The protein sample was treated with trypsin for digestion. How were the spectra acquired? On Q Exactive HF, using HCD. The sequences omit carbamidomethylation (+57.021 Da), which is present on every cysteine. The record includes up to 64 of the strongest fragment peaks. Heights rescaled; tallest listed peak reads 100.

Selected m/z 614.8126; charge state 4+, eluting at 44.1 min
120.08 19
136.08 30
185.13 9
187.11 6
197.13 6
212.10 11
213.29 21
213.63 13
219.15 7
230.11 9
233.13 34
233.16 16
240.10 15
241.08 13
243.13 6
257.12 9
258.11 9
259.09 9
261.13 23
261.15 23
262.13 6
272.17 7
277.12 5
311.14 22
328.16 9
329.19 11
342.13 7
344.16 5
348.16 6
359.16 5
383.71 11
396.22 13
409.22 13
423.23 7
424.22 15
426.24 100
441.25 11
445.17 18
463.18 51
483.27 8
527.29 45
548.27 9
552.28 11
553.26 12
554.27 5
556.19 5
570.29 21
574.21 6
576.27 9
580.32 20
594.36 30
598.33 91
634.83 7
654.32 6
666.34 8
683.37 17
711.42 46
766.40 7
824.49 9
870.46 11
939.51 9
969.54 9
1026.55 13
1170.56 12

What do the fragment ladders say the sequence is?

Precursor record: m/z 614.8126 | charge 4+ | neutral mass 2455.221 Da.

y series read C-terminus first; origin at water plus a proton (19.018):
y2 272.17: +253.15 = tentatively P + R, order unknown
y3 329.19: +57.02 = G
y4 426.24: +97.05 = P
y5 527.29: +101.05 = T
y6 598.33: +71.04 = A
y7 711.42: +113.09 = L/I
y8 824.49: +113.07 = L/I
y9 939.51: +115.02 = D
y10 1026.55: +87.04 = S
Remainder from the last y ion to MH+: 1429.68 = an unresolved gap

The b ladder begins at 1.007 (a proton) and is read from the N-terminus:
b2 257.12: +256.11 = a gap consistent with Q + Q
b3 328.16: +71.04 = A
b4 441.25: +113.09 = L/I
b5 570.29: +129.04 = E
b6 683.37: +113.08 = L/I
b? 1170.56: +487.19 = an unresolved gap

Given the precursor mass, the b ion at 1170.56 and the y ion at 1026.55 break bonds that are 260.13 apart: tentatively L/I + M(+15.99), or P + Y, order unknown

These steps get as far as (256.11 Da)ALEL(487.19 Da)(260.13 Da)SDLLATPG(253.15 Da), leaving the gaps open. L stands for leucine or isoleucine, which have the same mass.

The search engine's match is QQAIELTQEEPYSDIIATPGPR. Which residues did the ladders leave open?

- QQ: calculated 256.117, observed 256.11
- TQEE: calculated 487.191, observed 487.19
- PY: calculated 260.116, observed 260.13
- PR: calculated 253.154, observed 253.15
Total: 2455.223 Da calculated, 2455.221 Da from the precursor.

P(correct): 0.99
Ions assigned: immonium Y (136.08) | int. AI (185.13) | int. TQ-H2O (212.10) | y4^2 (213.63) | int. TQ (230.11) | b2-NH3 (240.10) | int. EE-H2O (241.08) | int. IE (243.13) | b2 (257.12) | int. QE (258.11) | int. EE (259.09) | y2 (272.17) | b3-NH3 (311.14) | b3 (328.16) | y3 (329.19) | int. PYS (348.16) | int. TQE (359.16) | y4-NH3 (409.22) | b4-H2O (423.23) | b4-NH3 (424.22) | y4 (426.24) | b4 (441.25) | int. PYSD (463.18) | y5 (527.29) | b5-H2O (552.28) | b5-NH3 (553.26) | b5 (570.29) | int. PYSDI (576.27) | y6-H2O (580.32) | y6 (598.33) | y12-H2O^2 (634.83) | b6-NH3 (666.34) | b6 (683.37) | y7 (711.42) | b7-H2O (766.40) | y8 (824.49) | y9 (939.51) | y10 (1026.55) | b10 (1170.56)